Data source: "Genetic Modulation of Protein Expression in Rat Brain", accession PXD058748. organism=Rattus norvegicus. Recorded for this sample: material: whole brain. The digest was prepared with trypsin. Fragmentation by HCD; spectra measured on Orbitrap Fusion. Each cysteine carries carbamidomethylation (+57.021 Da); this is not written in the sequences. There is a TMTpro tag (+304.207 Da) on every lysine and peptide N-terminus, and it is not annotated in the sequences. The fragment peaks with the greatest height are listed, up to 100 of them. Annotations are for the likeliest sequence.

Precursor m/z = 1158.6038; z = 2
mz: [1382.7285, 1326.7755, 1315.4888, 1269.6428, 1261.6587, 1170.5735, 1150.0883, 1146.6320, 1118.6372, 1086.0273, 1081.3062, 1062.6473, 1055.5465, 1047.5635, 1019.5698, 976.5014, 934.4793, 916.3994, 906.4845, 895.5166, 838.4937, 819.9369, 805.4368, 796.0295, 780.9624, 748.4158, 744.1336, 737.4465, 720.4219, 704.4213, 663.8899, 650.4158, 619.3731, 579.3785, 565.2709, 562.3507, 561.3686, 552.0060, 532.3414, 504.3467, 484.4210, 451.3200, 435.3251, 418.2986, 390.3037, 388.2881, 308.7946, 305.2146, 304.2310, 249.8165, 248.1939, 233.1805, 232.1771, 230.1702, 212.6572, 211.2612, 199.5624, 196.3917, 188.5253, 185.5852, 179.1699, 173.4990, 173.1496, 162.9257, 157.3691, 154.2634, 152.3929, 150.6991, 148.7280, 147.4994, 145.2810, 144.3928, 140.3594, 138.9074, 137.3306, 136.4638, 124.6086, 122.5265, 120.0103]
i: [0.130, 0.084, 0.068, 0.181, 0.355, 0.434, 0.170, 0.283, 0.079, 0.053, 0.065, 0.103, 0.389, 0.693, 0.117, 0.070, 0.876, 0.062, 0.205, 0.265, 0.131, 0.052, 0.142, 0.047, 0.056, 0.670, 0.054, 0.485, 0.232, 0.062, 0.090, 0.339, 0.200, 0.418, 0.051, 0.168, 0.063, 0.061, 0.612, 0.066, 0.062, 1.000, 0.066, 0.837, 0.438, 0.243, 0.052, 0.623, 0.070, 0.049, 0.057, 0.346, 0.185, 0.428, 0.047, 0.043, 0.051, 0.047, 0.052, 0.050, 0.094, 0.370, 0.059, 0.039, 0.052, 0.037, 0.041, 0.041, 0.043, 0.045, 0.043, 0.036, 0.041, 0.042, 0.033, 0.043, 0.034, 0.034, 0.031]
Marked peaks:
451.3200  y1
934.4793  b6
418.2986  b1
1047.5635  b7
748.4158  b4
305.2146  tag ion
532.3414  b2
737.4465  y4
390.3037  a1
1170.5735  y8
579.3785  y2
1055.5465  y7
1261.6587  b9
650.4158  y3
1146.6320  b8
895.5166  y6
720.4219  y4-NH3
906.4845  a6
619.3731  b3
1269.6428  y9
1150.0883  p-NH3++
562.3507  y2-NH3
805.4368  b5
838.4937  y5
1382.7285  y10
1019.5698  a7
1118.6372  a8
504.3467  a2
561.3686  y2-H2O
Peptide candidates:
  LNSEGELVDCGTSAQK - almost certain, 99%
Modified residues: only the fixed ones
Molecular formula: C84[13C]14H164N22[15N]4O35S
Monoisotopic mass: 2315.1924 Da
Error: +0.3 ppm
Share of listed intensity explained: 73%
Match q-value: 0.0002
Neutral mass: 2315.193 Da
Residues whose order the peaks leave open: none